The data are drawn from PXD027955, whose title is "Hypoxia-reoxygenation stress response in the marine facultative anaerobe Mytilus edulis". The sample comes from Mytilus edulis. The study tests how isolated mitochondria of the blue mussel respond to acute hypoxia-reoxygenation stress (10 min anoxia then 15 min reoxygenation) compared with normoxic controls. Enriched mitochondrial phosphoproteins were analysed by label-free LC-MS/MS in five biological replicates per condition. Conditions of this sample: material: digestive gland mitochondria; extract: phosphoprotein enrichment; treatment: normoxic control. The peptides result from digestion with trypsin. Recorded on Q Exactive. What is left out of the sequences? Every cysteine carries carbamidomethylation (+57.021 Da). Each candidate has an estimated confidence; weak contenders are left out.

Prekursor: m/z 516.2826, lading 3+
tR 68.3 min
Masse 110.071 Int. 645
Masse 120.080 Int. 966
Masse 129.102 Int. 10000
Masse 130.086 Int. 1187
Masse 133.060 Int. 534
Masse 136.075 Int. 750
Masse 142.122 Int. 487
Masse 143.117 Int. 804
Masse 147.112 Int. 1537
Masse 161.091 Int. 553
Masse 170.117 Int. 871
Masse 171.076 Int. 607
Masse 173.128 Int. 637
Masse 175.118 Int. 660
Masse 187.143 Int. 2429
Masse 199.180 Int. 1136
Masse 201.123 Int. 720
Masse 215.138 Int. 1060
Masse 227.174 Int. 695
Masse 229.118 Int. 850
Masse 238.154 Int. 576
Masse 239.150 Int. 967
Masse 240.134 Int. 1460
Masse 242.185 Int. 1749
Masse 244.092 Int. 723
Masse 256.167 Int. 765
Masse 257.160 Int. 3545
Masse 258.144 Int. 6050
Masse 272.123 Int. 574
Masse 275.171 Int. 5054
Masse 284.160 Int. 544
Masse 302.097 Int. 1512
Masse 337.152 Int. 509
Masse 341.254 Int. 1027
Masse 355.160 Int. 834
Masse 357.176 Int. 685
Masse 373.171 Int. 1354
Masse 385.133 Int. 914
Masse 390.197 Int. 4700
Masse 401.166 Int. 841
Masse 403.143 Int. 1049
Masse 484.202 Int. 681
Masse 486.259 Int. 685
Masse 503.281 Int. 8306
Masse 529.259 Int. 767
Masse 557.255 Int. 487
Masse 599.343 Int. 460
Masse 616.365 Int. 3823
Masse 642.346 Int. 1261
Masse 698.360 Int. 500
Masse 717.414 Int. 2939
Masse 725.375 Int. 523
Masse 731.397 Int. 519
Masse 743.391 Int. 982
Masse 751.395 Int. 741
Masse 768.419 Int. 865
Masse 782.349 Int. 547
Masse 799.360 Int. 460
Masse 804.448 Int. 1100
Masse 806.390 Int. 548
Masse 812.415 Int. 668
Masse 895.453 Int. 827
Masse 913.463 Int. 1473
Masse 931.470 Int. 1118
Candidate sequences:
- LKVN(deam)GETSTIIDQK, probability 80%
Fragment annotation: 129.102 [y(1)-H2O] | 130.086 [y(1)-NH3] | 147.112 [y(1)] | 187.143 [TI-CO internal] | 199.180 [II-CO internal] | 201.123 [ID-CO internal] | 215.138 [TI internal] | 227.174 [II internal] | 229.118 [ID internal] | 242.185 [b(2)] | 244.092 [DQ internal] | 257.160 [y(2)-H2O] | 258.144 [y(2)-NH3] | 272.123 [VN(deam)G internal] | 275.171 [y(2)] | 302.097 [N(deam)GE internal] | 341.254 [b(3)] | 357.176 [IDQ internal] | 373.171 [y(3)-NH3] | 390.197 [y(3)] | 401.166 [VN(deam)GE internal] | 403.143 [N(deam)GET internal] | 486.259 [y(4)-NH3] | 503.281 [y(4)] | 599.343 [y(5)-NH3] | 616.365 [y(5)] | 642.346 [b(6)] | 717.414 [y(6)] | 725.375 [b(7)-H2O] | 743.391 [b(7)] | 804.448 [y(7)] | 812.415 [b(8)-H2O] | 913.463 [b(9)-H2O] | 931.470 [b(9)]